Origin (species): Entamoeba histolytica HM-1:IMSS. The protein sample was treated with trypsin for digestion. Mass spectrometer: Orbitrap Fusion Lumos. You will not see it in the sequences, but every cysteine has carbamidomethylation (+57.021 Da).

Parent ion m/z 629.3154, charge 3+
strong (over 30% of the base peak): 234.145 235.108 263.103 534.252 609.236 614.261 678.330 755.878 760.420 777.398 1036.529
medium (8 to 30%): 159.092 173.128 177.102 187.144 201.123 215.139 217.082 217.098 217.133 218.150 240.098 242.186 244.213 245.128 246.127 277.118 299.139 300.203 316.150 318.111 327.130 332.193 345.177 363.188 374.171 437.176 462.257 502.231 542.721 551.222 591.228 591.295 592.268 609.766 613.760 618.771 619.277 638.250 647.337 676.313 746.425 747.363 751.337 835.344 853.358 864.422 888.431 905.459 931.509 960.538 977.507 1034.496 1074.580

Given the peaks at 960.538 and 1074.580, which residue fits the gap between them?
A difference of 114.042 is observed; it matches asparagine (N), residue mass 114.043.

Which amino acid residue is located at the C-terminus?
Lysine (K)

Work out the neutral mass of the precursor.
1884.924 Da, calculated as (m/z − 1.00728) × 3.

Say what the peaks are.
[(218.150, "y(2)"), (332.193, "y(3)"), (534.252, "y(5)"), (647.337, "y(6)"), (760.420, "y(7)"), (960.538, "y(9)"), (1074.580, "y(10)"), (755.878, "y(14)++"), (263.103, "b(2)"), (201.123, "y(2)-NH3"), (747.363, "y(14)-NH3++"), (235.108, "a(2)"), (316.150, "internal LSD"), (437.176, "internal PSDH"), (551.222, "internal PSDHN"), (638.250, "internal PSDHNS")]

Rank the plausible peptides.
  FDIPSDHNSILLSDNAK 0.99
Probably mixed in: CLSM(ox)TPFEQVSEVESK, charge 3, m/z 629.62; its peaks: y(2) 234.145, y(3) 363.188, y(4) 462.257, y(5) 591.295, b(5) 609.236, y(6) 678.330, y(7) 777.398, b(7) 853.358, y(8) 905.459, y(9) 1034.496